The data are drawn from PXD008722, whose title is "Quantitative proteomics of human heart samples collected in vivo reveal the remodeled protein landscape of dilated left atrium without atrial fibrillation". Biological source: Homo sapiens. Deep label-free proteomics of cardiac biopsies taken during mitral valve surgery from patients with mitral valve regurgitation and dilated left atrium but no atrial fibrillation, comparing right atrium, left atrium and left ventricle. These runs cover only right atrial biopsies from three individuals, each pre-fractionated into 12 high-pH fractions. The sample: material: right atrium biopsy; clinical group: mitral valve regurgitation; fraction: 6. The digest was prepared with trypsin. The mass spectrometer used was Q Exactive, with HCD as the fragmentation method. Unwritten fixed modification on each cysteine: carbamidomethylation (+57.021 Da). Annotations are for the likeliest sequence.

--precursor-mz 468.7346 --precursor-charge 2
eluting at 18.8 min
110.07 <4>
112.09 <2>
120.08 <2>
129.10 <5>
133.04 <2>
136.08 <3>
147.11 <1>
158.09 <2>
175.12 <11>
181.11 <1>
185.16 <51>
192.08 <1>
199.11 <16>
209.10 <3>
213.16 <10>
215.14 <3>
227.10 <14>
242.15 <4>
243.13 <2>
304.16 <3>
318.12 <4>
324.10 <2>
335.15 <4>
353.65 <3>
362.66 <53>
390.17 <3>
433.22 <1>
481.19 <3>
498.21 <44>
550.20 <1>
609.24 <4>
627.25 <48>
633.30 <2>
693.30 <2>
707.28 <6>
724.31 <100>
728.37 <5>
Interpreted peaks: 112.09 [Imm-R-NH3], 133.04 [Imm-C(cam)], 136.08 [Imm-Y], 158.09 [y1-NH3], 175.12 [y1], 185.16 [a2], 199.11 [PE-CO internal], 213.16 [b2], 227.10 [PE internal], 318.12 [y2-NH3], 324.10 [YC internal], 335.15 [y2], 353.65 [y5-H2O++], 362.66 [y5++], 390.17 [PEY internal], 481.19 [y3-NH3], 498.21 [y3], 550.20 [PEYC internal], 609.24 [y4-H2O], 627.25 [y4], 707.28 [y5-NH3], 724.31 [y5]
Best match: VIPEYCR
Confidence in the match: near certain
Mods: only the fixed ones | Chemical formula: C41H65N11O12S | Monoisotopic mass: 935.4535 Da | Mass error: +1.2 ppm | Intensity explained: 91% | Protein's organism: Homo sapiens